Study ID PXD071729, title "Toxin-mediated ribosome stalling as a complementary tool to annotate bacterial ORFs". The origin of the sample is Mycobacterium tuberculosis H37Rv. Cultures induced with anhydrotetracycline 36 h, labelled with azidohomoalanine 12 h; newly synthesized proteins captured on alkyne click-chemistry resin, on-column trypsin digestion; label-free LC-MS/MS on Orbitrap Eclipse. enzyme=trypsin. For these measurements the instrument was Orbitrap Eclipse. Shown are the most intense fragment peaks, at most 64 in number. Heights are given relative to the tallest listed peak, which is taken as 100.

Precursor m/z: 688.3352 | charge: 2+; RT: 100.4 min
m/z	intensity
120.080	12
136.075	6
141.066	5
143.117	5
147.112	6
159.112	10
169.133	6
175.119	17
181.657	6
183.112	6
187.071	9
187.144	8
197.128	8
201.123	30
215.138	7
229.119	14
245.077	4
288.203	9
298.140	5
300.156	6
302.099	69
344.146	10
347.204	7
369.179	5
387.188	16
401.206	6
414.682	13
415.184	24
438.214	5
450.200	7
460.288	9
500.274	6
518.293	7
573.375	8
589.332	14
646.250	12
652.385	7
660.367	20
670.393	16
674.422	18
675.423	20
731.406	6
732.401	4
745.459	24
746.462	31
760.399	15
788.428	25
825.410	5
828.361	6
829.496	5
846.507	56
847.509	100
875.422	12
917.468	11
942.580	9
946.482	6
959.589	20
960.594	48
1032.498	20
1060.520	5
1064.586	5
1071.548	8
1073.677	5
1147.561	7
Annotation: y1 (147.112) | a2 (201.123) | b2 (229.119) | b3-H2O (298.140) | y6 (760.399) | y7 (946.482) | y8 (1060.520) | y9 (1147.561)
Shortlist:
1) DLSNWGEQWLK	highly likely, 90%
Modified residues: none
Chemical formula: C63H90N16O19
Precursor mass error: -0.7 ppm
Share of listed intensity explained: 10%
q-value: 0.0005
Protein: Aminopeptidase N (pepN, L7N655)
Residues: 436-446
Protein's organism: Mycobacterium tuberculosis
Observed mass: 1374.656 Da
Apparently also in the isolation window: C(cam)AAEDVVTALDEGAAATELR (3+), giving y1 (175.119) | y2 (288.203) | y4 (518.293) | y5 (589.332) | b6 (646.250) | y6 (660.367) | y7 (731.406) | y8 (788.428) | y9 (917.468) | y10 (1032.498)